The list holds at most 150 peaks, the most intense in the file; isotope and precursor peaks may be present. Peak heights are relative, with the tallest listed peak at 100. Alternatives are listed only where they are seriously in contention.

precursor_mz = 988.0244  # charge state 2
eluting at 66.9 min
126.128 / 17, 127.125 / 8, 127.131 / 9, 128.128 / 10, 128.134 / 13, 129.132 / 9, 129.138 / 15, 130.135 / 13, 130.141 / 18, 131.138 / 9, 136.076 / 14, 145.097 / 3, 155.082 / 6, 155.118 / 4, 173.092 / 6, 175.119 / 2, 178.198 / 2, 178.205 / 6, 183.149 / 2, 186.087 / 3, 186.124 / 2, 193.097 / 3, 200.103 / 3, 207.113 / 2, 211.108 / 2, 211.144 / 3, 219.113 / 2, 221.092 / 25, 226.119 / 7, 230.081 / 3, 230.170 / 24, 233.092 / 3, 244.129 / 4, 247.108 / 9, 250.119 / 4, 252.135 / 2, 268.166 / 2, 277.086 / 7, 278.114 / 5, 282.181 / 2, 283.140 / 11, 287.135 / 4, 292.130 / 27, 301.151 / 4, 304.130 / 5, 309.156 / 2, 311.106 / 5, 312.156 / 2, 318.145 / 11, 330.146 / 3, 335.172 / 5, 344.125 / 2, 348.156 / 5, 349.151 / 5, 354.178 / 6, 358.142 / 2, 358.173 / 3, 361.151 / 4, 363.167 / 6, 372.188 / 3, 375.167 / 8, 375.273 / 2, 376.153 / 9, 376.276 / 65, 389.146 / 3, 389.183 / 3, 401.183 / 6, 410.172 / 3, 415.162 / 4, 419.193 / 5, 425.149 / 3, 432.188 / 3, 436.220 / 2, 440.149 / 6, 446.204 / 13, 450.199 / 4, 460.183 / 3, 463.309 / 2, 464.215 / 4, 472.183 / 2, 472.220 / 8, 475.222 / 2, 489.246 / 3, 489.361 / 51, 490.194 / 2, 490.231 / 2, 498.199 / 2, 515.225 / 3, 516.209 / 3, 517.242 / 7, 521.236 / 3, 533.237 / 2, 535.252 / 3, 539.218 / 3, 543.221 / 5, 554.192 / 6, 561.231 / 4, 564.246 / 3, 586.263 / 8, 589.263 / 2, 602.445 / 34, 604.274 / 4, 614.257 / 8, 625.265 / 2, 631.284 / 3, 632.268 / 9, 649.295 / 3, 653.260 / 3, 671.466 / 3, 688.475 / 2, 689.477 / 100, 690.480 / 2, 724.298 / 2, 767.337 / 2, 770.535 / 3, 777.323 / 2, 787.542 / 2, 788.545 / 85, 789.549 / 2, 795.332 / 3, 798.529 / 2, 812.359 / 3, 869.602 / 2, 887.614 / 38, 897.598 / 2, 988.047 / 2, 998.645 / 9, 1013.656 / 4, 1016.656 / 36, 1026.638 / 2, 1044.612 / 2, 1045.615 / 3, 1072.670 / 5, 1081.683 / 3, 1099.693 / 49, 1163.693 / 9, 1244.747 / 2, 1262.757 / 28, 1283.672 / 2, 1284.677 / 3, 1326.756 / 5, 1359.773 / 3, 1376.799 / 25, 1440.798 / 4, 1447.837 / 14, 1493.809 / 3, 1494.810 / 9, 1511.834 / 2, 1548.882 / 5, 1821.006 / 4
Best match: YGAATANYM(ox)EVVSLLK(tmt) 99%
PTMs: oxidation on M9 and a TMT 6/10/11-plex tag on K16
Mass error: +0.4 ppm
Species: Mus musculus
Marked peaks: 689.477 is y4, 788.545 is y5, 376.276 is y1, 489.361 is y2, 1099.693 is y8-CH4SO, 887.614 is y6, 1016.656 is y7, 602.445 is y3, 1262.757 is y9-CH4SO, 292.130 is b3, 221.092 is b2, 1376.799 is y10-CH4SO, 230.170 is whole tag, 130.141 is reporter ion, 126.128 is reporter ion, 129.138 is reporter ion, 136.076 is immonium Y, 1447.837 is y11-CH4SO, 130.135 is reporter ion, 128.134 is reporter ion, 446.204 is b5-H2O, 128.128 is reporter ion, 632.268 is b7-NH3, 998.645 is y7-H2O, 1494.810 is y11-NH3, 129.132 is reporter ion, 127.131 is reporter ion, 131.138 is reporter ion, 376.153 is M(ox)EV internal, 1163.693 is y8, 127.125 is reporter ion, 226.119 is AAT-H2O internal, 517.242 is b6-H2O, 277.086 is M(ox)E internal, 440.149 is YM(ox)E internal, 173.092 is AT internal, 155.082 is AT-H2O internal, 554.192 is NYM(ox)E internal, 363.167 is b4, 335.172 is a4, 311.106 is YM(ox) internal, 278.114 is NY internal, 1548.882 is y12-CH4SO, 1326.756 is y9, 349.151 is ANY internal, 301.151 is GAAT internal, 287.135 is TAN internal, 1440.798 is y10, 464.215 is b5, 244.129 is AAT internal, 250.119 is NY-CO internal, 450.199 is TANY internal, 671.466 is y4-H2O, 425.149 is NYM(ox) internal, 186.087 is AN internal, 145.097 is AT-CO internal, 539.218 is YM(ox)EV internal, 358.173 is ATAN internal, 200.103 is GAA internal, 535.252 is b6, 795.332 is b8-NH3, 770.535 is y5-H2O, 812.359 is b8, 649.295 is b7, 631.284 is b7-H2O, 193.097 is a2, 436.220 is a5, 475.222 is M(ox)EVV internal, 789.549 is y5 iso1, 1511.834 is y11, 690.480 is y4 iso1, 869.602 is y6-H2O, 358.142 is M(ox)EV-H2O internal

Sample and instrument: Organism(s): Mus musculus. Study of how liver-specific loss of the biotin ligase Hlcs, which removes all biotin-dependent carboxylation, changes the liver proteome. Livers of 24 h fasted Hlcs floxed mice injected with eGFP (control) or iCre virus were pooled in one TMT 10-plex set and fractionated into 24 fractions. Conditions of this sample: run type: fraction series; material: liver; genotype: Hlcs floxed; time: 24 h fasted; tmt mix: eGFP-injected control and iCre-injected Hlcs liver knockout; fraction: 3. Proteins were cut into peptides with trypsin. Spectra were acquired by HCD fragmentation; the instrument was Orbitrap Fusion Lumos.